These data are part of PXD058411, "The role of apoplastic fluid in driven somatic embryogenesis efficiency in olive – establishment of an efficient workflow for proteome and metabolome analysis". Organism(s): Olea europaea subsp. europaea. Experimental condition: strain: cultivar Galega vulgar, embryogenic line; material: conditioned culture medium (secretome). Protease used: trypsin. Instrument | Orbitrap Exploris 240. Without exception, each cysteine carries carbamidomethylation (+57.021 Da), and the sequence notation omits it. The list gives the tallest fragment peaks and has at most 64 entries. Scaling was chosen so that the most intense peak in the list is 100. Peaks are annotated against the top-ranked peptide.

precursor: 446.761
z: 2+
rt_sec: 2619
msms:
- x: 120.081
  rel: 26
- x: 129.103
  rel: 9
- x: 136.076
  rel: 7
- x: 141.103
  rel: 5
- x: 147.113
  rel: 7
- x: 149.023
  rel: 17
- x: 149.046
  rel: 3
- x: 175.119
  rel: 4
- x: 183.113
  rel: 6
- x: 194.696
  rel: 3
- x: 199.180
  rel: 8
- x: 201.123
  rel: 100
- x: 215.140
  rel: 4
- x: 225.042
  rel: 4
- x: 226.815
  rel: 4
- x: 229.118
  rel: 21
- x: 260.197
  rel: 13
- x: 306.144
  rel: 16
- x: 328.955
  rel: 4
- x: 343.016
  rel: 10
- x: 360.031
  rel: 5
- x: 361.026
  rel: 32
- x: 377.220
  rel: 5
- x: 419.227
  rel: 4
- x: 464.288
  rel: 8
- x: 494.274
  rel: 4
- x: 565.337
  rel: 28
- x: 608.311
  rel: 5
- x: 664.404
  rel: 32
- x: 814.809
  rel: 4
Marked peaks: 147.11 -> y(1) +K | 260.20 -> y(2) +L | 464.29 -> y(4) +GF | 565.34 -> y(5) +T | 664.40 -> y(6) +V | 229.12 -> b(2) +DL | 129.10 -> y(1)-H2O | 201.12 -> a(2) | 306.14 -> int. TGF | 419.23 -> int. TGFL | 120.08 -> imm(F)
Rank 1: DLVTGFLK
Chance of being right: 0.98
Calculated monoisotopic mass: 891.5066 Da
Explained intensity: 66%
Backbone bonds with an ion: 5 of 7
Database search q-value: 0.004
Precursor neutral mass: 891.507 Da
Order taken from the database: D1-L2, G5-F6